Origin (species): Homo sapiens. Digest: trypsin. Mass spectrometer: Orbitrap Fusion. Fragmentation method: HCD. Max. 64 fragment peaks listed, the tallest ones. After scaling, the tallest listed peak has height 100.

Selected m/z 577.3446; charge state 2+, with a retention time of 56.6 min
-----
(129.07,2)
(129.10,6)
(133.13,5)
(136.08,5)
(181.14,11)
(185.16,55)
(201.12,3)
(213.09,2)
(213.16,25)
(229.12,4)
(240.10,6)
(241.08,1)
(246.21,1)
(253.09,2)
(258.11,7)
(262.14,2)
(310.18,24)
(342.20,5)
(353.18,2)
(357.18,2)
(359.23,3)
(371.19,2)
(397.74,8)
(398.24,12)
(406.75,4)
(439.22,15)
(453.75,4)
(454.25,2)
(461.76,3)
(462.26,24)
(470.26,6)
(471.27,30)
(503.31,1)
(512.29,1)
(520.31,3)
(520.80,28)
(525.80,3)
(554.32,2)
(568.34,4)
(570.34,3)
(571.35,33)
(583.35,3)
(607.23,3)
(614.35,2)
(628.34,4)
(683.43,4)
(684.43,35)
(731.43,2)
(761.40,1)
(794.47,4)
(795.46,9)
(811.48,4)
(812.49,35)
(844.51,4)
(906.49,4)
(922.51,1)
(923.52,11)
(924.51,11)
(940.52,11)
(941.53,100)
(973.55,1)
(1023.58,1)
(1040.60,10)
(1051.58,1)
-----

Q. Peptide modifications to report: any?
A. Reportable modification: yes; a SILAC label on K6 and a heavy SILAC label on R9.

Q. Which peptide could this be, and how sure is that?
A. LVEQLK[Label:2H(4)]EER[Label:13C(6)] - near certain, 99%

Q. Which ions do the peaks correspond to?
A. {"y(1)": 181.14, "a(2)": 185.16, "internal VE-CO": 201.12, "b(2)": 213.16, "internal VE": 229.12, "internal EQ-H2O": 240.10, "internal LK[Label:2H(4)]": 246.21, "internal EQ": 258.11, "y(2)": 310.18, "b(3)": 342.20, "internal EQL-H2O": 353.18, "internal VEQ": 357.18, "internal EQL": 371.19, "y(6)-H2O++": 397.74, "y(6)-NH3++": 398.24, "y(6)++": 406.75, "y(3)": 439.22, "y(7)-H2O++": 462.26, "b(4)": 470.26, "y(7)++": 471.27, "y(8)-NH3++": 512.29, "y(8)++": 520.80, "y(4)-NH3": 554.32, "parent-H2O++": 568.34, "y(4)": 571.35, "b(5)": 583.35, "y(5)": 684.43, "y(6)-H2O": 794.47, "y(6)-NH3": 795.46, "y(6)": 812.49, "b(7)": 844.51, "y(7)-H2O": 923.52, "y(7)-NH3": 924.51, "y(7)": 941.53, "b(8)": 973.55, "y(8)-NH3": 1023.58, "y(8)": 1040.60}

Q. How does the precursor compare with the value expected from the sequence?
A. The deviation from the calculated m/z of 577.3447 is -0.1 ppm.

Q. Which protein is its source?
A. Luc7-like protein 3 (LUC7L3, O95232), residues 161 to 169.